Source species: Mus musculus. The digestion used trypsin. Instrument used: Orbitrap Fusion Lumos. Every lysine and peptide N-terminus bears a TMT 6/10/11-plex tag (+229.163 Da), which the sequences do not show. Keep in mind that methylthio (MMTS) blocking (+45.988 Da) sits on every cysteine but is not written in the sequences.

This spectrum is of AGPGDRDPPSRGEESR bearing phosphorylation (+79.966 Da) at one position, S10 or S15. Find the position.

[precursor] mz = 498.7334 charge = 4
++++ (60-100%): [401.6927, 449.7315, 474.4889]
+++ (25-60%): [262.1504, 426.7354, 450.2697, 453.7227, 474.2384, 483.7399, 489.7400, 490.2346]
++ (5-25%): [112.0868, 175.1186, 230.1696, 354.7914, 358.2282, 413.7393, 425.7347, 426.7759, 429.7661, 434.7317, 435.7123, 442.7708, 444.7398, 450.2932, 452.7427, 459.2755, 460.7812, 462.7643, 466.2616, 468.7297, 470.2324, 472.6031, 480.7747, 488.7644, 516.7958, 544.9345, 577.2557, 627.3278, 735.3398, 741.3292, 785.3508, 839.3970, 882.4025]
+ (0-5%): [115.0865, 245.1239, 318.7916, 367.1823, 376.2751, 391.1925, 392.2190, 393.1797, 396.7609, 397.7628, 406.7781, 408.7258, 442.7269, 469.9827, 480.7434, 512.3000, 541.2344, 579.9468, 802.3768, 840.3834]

The modification is on S10: AGPGDRDPPS[Phospho]RGEESR. The fragment evidence, y2 at 262.1504, y3 at 391.1925 and y5 at 577.2557, agrees with S10 but not with S15.

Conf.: 0.99
Ions assigned: 175.1186 (y1), 262.1504 (y2), 391.1925 (y3), 577.2557 (y5), 367.1823 (y6²⁺), 245.1239 (y6³⁺), 358.2282 (b2), 512.3000 (b4), 627.3278 (b5), 392.2190 (b6²⁺), 449.7315 (b7²⁺), 802.3768 (y7-H3PO4), 401.6927 (y7-H3PO4²⁺), 489.7400 (b8-NH3²⁺), 474.2384 (p-H3PO4⁴⁺), 541.2344 (int(PGDRD)), 112.0868 (immonium R-NH3), 230.1696 (tag ion), 474.4889 (p-H3PO4⁴⁺ isotope)